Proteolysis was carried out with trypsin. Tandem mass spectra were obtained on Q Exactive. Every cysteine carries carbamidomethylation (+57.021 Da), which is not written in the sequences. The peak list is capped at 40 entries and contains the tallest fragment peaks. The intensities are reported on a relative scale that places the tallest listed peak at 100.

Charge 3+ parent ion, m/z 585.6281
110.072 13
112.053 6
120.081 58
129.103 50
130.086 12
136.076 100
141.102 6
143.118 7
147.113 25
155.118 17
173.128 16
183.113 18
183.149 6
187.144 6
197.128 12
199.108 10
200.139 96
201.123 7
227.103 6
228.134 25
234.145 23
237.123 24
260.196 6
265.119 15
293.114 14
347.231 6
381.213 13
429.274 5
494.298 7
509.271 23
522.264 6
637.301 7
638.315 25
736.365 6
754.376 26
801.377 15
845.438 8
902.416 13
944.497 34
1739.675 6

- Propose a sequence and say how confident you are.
  KFYESVVTYEGAFSK
Match confidence: 0.99
Lower-ranked matches: none close

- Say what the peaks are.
  - y1, 147.113
- y2, 234.145
- y3, 381.213
- y5, 509.271
- y6, 638.315
- y7, 801.377
- y8, 902.416
- b6, 754.376
- y1-H2O, 129.103
- y1-NH3, 130.086
- b5-H2O, 637.301
- b6-H2O, 736.365
- internal-VT-CO, 173.128
- internal-VT-H2O, 183.113
- internal-VT, 201.123
- internal-TY-CO, 237.123
- internal-TY, 265.119
- internal-YE, 293.114
- immonium F, 120.081
- immonium Y, 136.076

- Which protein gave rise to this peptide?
  Protein HflC (TPE_2039, S6A158, Treponema pedis), residues 122 to 136.

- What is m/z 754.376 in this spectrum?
  m/z 754.376: b6, the first 6 residues (KFYESV), charge 1+.

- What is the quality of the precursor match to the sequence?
  The error is +3.5 ppm, given a calculated m/z of 585.6260.

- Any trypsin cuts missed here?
  1, namely after K1.